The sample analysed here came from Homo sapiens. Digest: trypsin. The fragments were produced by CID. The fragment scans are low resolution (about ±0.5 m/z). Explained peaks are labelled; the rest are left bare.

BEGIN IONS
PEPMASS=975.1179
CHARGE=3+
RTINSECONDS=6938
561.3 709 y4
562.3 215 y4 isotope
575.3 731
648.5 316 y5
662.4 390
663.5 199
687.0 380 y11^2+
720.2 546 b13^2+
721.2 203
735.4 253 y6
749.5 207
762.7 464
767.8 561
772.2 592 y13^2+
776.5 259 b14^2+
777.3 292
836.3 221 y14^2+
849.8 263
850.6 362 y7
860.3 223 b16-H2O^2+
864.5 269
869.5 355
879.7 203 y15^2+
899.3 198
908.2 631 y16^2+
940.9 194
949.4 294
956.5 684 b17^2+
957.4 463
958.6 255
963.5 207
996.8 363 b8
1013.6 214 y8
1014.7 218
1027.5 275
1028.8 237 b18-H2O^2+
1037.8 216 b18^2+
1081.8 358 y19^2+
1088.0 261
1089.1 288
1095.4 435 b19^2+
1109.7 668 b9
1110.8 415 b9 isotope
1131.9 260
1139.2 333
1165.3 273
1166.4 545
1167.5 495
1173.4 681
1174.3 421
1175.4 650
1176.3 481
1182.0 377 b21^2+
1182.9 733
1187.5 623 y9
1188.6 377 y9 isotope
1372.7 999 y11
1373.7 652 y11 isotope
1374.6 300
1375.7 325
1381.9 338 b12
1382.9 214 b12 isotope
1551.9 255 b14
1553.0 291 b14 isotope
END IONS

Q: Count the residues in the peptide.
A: Peptide length = 25 residues.

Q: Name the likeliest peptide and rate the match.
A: RLDLTYSFLGSQGIGQC(+71.04)YDSSPC(+57.02)ER
Certainty: 0.90
Competing matches: none found

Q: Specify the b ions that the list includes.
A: b8, b9, b12, b13, b14, b17, b18, b19 and b21.

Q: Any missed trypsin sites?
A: 1 left uncut: after R1.

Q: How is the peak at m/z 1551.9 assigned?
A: The peak at m/z 1551.9 is assigned to b14, which represents the first 14 residues (RLDLTYSFLGSQGI), charge 1+.

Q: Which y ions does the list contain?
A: y4, y5, y6, y7, y8, y9, y11, y13, y14, y15, y16 and y19.